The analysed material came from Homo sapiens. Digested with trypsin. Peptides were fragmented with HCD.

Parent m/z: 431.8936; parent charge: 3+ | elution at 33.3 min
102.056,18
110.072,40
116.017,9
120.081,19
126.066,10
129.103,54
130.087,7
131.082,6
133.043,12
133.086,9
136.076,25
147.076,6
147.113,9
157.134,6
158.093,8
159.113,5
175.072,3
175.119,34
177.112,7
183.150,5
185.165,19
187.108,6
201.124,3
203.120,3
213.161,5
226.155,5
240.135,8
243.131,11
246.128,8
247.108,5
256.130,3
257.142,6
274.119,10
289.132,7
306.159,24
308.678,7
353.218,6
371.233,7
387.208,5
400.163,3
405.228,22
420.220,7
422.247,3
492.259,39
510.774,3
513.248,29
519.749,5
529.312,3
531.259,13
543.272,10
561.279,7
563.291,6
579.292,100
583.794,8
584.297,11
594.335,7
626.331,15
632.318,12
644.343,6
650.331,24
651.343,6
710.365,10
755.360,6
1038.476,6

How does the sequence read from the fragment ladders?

Given a precursor m/z of 431.8936 and a charge of 3+, the neutral mass equals 1292.659 Da.

Take water plus a proton (19.018) as the start and read the y series from the C-terminus:
y1 175.119: +156.101 = R
y2 306.159: +131.040 = M
y3 405.228: +99.069 = V
y4 492.259: +87.031 = S
y5 579.292: +87.033 = S
y6 650.331: +71.039 = A
Remainder from the last y ion to MH+: 643.34 = a stretch that the mass alone does not identify

Series: b; read from: N-terminus; start: a proton (1.007):
b 371.233: +370.226 = a stretch that the mass alone does not identify
b 531.259: +160.026 = C(+57.02)
b 644.343: +113.084 = L/I

Reading, N- to C-terminus: {370.226}C[Carbamidomethyl]LASSVMR (unresolved stretches are given as masses). I and L are not distinguished.

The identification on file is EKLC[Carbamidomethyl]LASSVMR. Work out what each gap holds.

370.226 = EKL (calculated 370.222)
Total: 1292.658 Da calculated, 1292.659 Da from the precursor.

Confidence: secure, 99%
Explained peaks: 175.12: y1, 306.16: y2, 405.23: y3, 203.12: y3++, 492.26: y4, 579.29: y5, 650.33: y6, 371.23: b3, 531.26: b4, 644.34: b5, 158.09: y1-NH3, 289.13: y2-NH3, 561.28: y5-H2O, 632.32: y6-H2O, 240.14: b2-H2O, 353.22: b3-H2O, 177.11: b3-H2O++, 513.25: b4-H2O, 626.33: b5-H2O, 102.06: a1, 147.08: SS-CO internal, 159.11: SV-CO internal, 175.07: SS internal, 187.11: SV internal, 387.21: LC[Carbamidomethyl]L internal, 133.04: imm C(cam)